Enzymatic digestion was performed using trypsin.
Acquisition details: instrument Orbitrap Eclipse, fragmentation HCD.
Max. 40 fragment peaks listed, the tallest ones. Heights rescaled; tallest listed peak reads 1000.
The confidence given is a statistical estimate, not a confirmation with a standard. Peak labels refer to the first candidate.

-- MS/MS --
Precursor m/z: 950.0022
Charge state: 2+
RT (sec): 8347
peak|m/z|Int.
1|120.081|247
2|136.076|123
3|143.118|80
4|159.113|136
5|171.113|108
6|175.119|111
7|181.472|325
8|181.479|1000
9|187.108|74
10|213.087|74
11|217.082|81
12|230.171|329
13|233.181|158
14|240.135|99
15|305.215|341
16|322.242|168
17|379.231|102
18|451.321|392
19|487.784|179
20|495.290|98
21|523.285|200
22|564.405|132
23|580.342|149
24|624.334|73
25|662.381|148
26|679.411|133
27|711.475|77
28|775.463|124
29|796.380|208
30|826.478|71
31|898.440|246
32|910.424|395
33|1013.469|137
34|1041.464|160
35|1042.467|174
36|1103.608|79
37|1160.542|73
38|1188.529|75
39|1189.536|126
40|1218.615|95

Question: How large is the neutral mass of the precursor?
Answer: The value is 1897.990 Da, the product of (m/z − 1.00728) and 2.

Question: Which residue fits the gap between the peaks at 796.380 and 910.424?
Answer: Between the peaks lies a gap of 114.044, matching asparagine (N), for which the residue mass is 114.043.

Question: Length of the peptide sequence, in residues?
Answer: 10 residues in total.

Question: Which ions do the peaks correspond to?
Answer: imm F = 120.081, whole tag = 305.215, y(1) = 451.321, y(5)²⁺ = 495.290, b(1) = 523.285, y(2) = 564.405, b(2) = 624.334, y(3) = 711.475, b(4) = 796.380, b(5) = 910.424, a(6) = 1013.469, b(6) = 1041.464, b(6) isotope = 1042.467, a(7) = 1160.542, b(7) = 1188.529

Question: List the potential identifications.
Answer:
* [TMTpro]-W[Dioxidation]TGDNMFFIK[TMTpro]: 0.90

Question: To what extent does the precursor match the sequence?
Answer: Calculation gives m/z 950.0020, hence an error of +0.3 ppm.

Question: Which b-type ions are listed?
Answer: b1, b2, b4, b5, b6 and b7.